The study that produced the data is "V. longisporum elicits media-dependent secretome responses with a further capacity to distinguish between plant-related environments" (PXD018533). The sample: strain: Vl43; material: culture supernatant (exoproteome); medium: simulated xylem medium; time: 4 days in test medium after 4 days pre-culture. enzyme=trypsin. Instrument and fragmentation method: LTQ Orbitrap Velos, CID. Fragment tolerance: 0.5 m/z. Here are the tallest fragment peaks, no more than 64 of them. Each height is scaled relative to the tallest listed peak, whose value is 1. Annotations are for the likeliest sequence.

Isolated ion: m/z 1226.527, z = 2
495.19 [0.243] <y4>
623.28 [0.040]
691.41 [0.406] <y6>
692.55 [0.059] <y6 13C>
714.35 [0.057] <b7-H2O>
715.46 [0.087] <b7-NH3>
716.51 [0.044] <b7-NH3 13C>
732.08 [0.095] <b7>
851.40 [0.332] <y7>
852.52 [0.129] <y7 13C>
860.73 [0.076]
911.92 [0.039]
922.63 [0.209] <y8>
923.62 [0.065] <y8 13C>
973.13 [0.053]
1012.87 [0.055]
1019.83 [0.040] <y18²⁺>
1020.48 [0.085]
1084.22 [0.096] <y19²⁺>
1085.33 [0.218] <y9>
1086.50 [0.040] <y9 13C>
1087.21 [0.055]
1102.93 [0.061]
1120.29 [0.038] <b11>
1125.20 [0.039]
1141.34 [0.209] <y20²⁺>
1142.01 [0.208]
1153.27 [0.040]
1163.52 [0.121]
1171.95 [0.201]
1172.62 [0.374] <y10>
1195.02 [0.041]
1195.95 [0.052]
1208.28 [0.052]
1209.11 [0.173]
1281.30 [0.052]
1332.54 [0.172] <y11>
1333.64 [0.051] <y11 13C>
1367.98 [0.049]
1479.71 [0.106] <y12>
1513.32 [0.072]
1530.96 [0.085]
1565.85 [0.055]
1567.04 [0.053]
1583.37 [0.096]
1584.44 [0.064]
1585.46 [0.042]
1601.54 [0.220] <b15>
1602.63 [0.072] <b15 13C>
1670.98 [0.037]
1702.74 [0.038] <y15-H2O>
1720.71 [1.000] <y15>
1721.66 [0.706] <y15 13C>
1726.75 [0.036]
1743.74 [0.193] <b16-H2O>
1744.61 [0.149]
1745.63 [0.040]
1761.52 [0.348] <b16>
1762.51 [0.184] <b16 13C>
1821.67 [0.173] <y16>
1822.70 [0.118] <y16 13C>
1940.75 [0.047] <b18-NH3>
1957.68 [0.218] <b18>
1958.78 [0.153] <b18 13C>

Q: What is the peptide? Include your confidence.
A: AVNEGC[+57.0215]TPGSFC[+57.0215]SYAC[+57.0215]PVGYQK
Match confidence: 99%

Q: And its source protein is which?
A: Transcription factor CBF/NF-Y/archaeal histone domain-containing protein (BN1723_008919, A0A0G4KK36), residues 1150 to 1171 (not unique: other genes encoding it, 2).

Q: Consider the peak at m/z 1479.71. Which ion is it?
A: m/z 1479.71 corresponds to y12, i.e. the last 12 residues (FCSYACPVGYQK), charge 1+.